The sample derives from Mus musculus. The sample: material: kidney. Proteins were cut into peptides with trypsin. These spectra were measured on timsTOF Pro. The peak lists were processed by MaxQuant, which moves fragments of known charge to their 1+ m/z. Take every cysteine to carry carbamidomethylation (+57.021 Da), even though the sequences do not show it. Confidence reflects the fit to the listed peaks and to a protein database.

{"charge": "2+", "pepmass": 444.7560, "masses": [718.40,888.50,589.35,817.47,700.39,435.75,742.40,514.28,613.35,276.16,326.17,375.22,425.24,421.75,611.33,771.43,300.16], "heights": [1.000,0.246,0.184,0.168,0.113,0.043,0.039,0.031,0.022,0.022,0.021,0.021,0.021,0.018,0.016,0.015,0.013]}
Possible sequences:
1. AVEK[hydroxyisobutyryl]VEK (90%)
Mods: hydroxyisobutyrylation on K4; Theoretical neutral mass: 887.4964 Da; Matched intensity: 95%; Bond coverage: 6 of 6; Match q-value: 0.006; Organism: Mus musculus; Residues whose order the peaks leave open: none
What each peak is: 276.16: y2, 375.22: y3, 589.35: y4, 718.40: y5, 817.47: y6, 300.16: b3, 514.28: b4, 613.35: b5, 742.40: b6, 700.39: y5-H2O, 435.75: precursor-H2O++, 888.50: precursor